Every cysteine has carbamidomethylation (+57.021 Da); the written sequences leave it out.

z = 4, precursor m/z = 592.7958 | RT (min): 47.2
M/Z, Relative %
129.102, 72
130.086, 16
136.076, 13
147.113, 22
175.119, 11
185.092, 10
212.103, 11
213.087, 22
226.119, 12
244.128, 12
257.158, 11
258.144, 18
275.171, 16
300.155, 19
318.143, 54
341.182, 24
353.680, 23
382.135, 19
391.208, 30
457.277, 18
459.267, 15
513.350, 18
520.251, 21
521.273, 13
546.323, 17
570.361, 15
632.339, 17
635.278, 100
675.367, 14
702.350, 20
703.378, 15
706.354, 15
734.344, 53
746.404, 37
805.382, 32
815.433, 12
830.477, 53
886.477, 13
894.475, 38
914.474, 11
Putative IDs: {"[+26.0157]-AGVHEDVAAGSNPDKPYLGM[+15.9949]GLK": 0.40}
Neutral mass: 2367.154 Da
Ions assigned: 129.102 (y_1-H2O), 130.086 (y_1-NH3), 136.076 (immonium Y), 147.113 (y_1), 185.092 (internal PD-CO), 212.103 (internal NP), 213.087 (internal PD), 244.128 (internal DK), 318.143 (b_6++), 341.182 (internal PDK), 382.135 (internal HED), 391.208 (b_4), 457.277 (y_5-CH4SO), 520.251 (b_5), 521.273 (y_5), 570.361 (y_6-CH4SO), 635.278 (b_6), 706.354 (a_7), 734.344 (b_7), 805.382 (b_8), 830.477 (y_8-CH4SO), 894.475 (y_8)

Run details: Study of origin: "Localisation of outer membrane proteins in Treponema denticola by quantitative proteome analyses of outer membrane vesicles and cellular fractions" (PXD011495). Species sampled: Treponema denticola ATCC 35405. Experimental condition: strain: ATCC 35405. Proteins were digested with trypsin. The mass spectrometer was Q Exactive.